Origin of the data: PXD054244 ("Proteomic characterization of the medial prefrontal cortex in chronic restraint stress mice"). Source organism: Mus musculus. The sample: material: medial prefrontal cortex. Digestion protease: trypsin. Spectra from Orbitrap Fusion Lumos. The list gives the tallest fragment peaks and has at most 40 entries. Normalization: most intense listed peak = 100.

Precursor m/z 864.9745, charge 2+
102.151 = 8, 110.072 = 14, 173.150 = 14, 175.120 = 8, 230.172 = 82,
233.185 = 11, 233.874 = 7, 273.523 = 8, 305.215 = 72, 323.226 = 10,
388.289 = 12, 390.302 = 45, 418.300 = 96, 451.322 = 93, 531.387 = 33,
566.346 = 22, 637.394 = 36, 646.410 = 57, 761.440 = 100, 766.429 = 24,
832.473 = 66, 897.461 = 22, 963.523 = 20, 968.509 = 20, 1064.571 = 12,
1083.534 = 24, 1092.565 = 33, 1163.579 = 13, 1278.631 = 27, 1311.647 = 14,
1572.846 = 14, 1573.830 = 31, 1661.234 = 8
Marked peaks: y1 = 451.322, y2 = 566.346, y3 = 637.394, y4 = 766.429, y5 = 897.461, y6 = 968.509, y7 = 1083.534, y9 = 1311.647, b1 = 418.300, b2 = 531.387, b3 = 646.410, b4 = 761.440, b5 = 832.473, b6 = 963.523, b7 = 1092.565, b8 = 1163.579, b9 = 1278.631, a1 = 390.302, a7 = 1064.571, intact tag = 305.215
Leading candidate: (+304.21)-LLDDAMEADK(+304.21) (near certain, 99%)
Modifications: a TMTpro tag on the N-terminus and a TMTpro tag on K10 | Molecular formula: C62[13C]14H127N13[15N]4O25S | Order taken from the database: none